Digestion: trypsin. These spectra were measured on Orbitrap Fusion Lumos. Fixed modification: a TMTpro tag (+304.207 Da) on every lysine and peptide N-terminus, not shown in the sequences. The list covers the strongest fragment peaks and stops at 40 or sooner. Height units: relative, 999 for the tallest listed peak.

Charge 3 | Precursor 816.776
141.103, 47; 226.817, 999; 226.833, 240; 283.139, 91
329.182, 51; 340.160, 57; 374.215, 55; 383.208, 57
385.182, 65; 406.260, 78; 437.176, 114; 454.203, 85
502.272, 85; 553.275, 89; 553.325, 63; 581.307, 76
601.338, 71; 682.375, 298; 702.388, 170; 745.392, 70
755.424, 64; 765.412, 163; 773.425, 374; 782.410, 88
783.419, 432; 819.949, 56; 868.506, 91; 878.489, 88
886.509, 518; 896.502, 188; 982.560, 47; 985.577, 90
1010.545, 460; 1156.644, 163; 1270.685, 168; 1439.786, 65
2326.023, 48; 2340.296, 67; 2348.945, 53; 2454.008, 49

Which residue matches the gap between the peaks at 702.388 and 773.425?
Delta = 71.037; match: alanine (A) (residue mass 71.037).

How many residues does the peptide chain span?
Its length is 21 residues.

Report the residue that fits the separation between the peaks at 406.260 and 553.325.
The spacing comes out at 147.065. That corresponds to phenylalanine (F), residue mass 147.068.

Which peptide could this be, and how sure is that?
TFETINPANGNVLATVQAAGR
Posterior probability: 99%

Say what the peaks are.
886.51 = y9+, 1010.55 = b6+, 783.42 = b4+, 773.43 = y8+, 682.38 = b3+, 896.50 = b5+, 702.39 = y7+, 1270.69 = y13+, 765.41 = b4-H2O+, 1156.64 = y12+, 283.14 = int(NPA), 868.51 = y9-H2O+, 985.58 = y10+, 553.28 = int(PANGNV), 878.49 = b5-H2O+, 454.20 = int(PANGN), 502.27 = y5+, 406.26 = b1+, 601.34 = y6+, 385.18 = int(NGNV), 755.42 = a4+, 553.33 = b2+, 340.16 = int(PANG), 374.22 = y4+, 329.18 = int(TIN)